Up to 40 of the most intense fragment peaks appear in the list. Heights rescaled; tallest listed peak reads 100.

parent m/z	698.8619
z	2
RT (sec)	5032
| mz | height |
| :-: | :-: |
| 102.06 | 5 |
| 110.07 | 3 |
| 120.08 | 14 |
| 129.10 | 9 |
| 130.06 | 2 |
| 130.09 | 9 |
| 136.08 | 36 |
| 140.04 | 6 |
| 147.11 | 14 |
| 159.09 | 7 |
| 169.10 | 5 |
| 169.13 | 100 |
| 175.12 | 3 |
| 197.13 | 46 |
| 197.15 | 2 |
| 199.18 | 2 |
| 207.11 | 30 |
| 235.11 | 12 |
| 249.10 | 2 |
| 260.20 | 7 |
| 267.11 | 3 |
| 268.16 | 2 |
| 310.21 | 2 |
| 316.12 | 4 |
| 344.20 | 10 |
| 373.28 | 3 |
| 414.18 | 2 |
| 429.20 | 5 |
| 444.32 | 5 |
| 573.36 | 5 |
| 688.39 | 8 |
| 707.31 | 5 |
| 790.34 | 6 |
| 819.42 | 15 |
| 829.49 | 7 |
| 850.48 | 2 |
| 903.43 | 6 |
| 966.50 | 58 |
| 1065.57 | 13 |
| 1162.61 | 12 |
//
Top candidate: YAPVFMDEALIK
Confidence: very strong
Mods: none
Calculated monoisotopic mass: 1395.7108 Da
Observed mass: 1395.709 Da
Stretches of unproven order: Y1-A2
Peak identities: 147.11 (y1) | 260.20 (y2) | 373.28 (y3) | 444.32 (y4) | 573.36 (y5) | 688.39 (y6) | 819.42 (y7) | 966.50 (y8) | 1065.57 (y9) | 1162.61 (y10) | 235.11 (b2) | 129.10 (y1-H2O) | 130.09 (y1-NH3) | 207.11 (a2) | 169.10 (internal-AP) | 169.13 (internal-PV-CO) | 197.13 (internal-PV) | 268.16 (internal-APV) | 316.12 (internal-DEA) | 344.20 (internal-PVF) | 429.20 (internal-DEAL) | 102.06 (E immonium) | 120.08 (F immonium) | 136.08 (Y immonium)

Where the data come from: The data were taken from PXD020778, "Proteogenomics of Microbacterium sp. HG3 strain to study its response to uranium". The sample originates from Microbacterium sp. The sample: strain: HG3. The digesting enzyme was trypsin. The measurements were made on Q Exactive HF.